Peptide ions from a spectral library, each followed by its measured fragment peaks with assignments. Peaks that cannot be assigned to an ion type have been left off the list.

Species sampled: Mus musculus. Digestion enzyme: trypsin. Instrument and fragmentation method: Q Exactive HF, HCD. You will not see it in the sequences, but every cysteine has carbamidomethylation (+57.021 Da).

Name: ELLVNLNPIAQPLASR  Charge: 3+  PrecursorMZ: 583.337
158.092	8	y1-NH3
175.118	26	y1
183.148	54	internal PI-CO
185.164	8	internal LV-CO
200.102	8	internal AQ
200.138	14	internal NL-CO
211.143	19	internal PI
213.159	4	internal LV
214.118	12	internal VN
215.138	40	a2
225.122	13	b2-H2O
228.133	25	internal NL
243.133	28	b2
262.150	6	y2
272.166	8	y5²⁺
282.181	13	internal PIA
316.160	4	y3-NH3
327.201	14	internal LVN
333.187	10	y3
338.207	16	b3-H2O
342.176	12	internal NLN
356.217	14	b3
437.273	9	b4-H2O
441.241	6	internal VNLN
446.269	9	y4
455.285	6	b4
526.297	8	y5-NH3
543.323	94	y5
569.322	8	b5
654.354	8	y6-NH3
664.398	9	b6-H2O
671.379	26	y6
682.407	8	b6
725.390	8	y7-NH3
742.417	100	y7
779.433	4	b7-NH3
796.455	11	b7
952.553	38	y9
Chance of being right: 0.99

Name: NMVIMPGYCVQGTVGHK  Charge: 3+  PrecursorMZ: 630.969
129.102	72	y1-H2O
130.086	25	y1-NH3
136.075	58	immonium Y
147.112	38	y1
218.095	95	a2
246.090	100	b2
318.143	22	internal PGY
341.191	29	y3
345.157	71	b3
478.174	17	internal PGYC
598.331	37	y6
651.812	100	y12²⁺
726.384	34	y7
825.456	34	y8
985.480	38	y9
1205.572	25	y11
1302.628	48	y12
Chance of being right: 0.99

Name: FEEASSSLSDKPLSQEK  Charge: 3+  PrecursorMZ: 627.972
120.081	100	immonium F
129.102	19	y1-H2O
130.086	7	y1-NH3
147.112	10	y1
173.091	5	internal EA-CO
173.128	4	internal SL-CO
201.087	5	internal EA
201.123	4	internal SL
216.097	5	internal SQ
249.123	52	a2
258.144	6	y2-H2O
259.093	4	internal EE
276.155	5	y2
277.117	25	b2
406.162	4	b3
491.245	8	y4
616.328	4	y11²⁺
659.843	4	y12²⁺
701.381	23	y6
703.367	8	y13²⁺
738.886	5	y14²⁺
794.397	4	y15-H2O²⁺
803.400	7	y15²⁺
829.478	8	y7
851.364	4	b8
868.397	15	b16²⁺
944.504	5	y8
1031.533	18	y9
1144.613	5	y10
1231.645	4	y11
Chance of being right: 0.99

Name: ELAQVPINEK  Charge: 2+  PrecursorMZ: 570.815
129.102	22	y1-H2O
130.086	11	y1-NH3
147.112	16	y1
215.139	59	a2
225.122	7	b2-H2O
243.133	19	b2
296.160	14	b3-H2O
313.186	15	internal LAQ
325.187	14	internal QVP
373.171	10	y3-NH3
390.197	28	y3
424.214	7	b4-H2O
454.228	14	internal PINE
503.281	6	y4
583.312	6	y5-NH3
600.333	100	y5
699.404	24	y6
810.437	10	y7-NH3
898.494	15	y8
Chance of being right: 0.99

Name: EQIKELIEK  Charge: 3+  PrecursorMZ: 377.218
129.102	100	y1-H2O
130.086	43	y1-NH3
130.104	5	y1-H2O iso1
147.112	56	y1
240.097	13	b2-H2O
258.144	38	y2-H2O
276.155	18	y2
371.232	4	y3-H2O
371.720	4	y6-NH3²⁺
380.233	4	y6²⁺
389.238	14	y3
502.325	5	y4
610.318	10	b5-H2O
613.353	4	y5-H2O
631.364	9	y5
759.461	5	y6
Chance of being right: 0.99

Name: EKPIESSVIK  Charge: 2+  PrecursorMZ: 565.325
129.102	100	y1-H2O
130.086	11	y1-NH3
147.112	20	y1
240.134	37	b2-H2O
258.144	4	b2
260.196	6	y2
340.187	7	internal PIE
436.757	15	y8²⁺
514.250	5	internal PIESS
533.330	6	y5
613.317	7	internal PIESSV
662.370	15	y6
771.387	6	b7
775.452	9	y7
872.506	43	y8
Chance of being right: 0.99